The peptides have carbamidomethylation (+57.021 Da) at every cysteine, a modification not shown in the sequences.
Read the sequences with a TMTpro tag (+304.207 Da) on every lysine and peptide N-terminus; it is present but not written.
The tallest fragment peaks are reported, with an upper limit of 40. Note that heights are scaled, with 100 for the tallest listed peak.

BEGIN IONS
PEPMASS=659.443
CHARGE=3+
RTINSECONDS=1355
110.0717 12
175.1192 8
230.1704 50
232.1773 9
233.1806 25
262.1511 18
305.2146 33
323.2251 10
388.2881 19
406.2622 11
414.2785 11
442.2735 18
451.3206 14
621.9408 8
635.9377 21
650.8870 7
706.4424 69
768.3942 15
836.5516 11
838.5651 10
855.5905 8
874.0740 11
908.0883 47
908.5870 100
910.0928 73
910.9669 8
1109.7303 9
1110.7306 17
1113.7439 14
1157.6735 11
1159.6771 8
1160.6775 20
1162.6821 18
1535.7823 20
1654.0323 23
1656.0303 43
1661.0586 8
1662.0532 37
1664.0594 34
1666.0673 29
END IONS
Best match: TKKPGTK (90%)
Molecular formula: C65[13C]28H162N14[15N]8O22; Theoretical neutral mass: 1975.2936 Da; Explained intensity: 17%; Cleavages seen: 4 of 6; Protein match: Microtubule-associated protein 1B (MAP1B, P46821); Precursor neutral mass: 1975.307 Da; Order not fixed by the main ion series: P4-T6
Ions assigned: [(706.4424, "y4"), (305.2146, "cleaved tag"), (635.9377, "b3 2+"), (451.3206, "y1"), (406.2622, "b1"), (838.5651, "b2")]

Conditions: Sample conditions: organism: Homo sapiens; influenza A virus; strain: A549; material: cells; fraction: F13. The protease here was trypsin. Fragmentation used: HCD.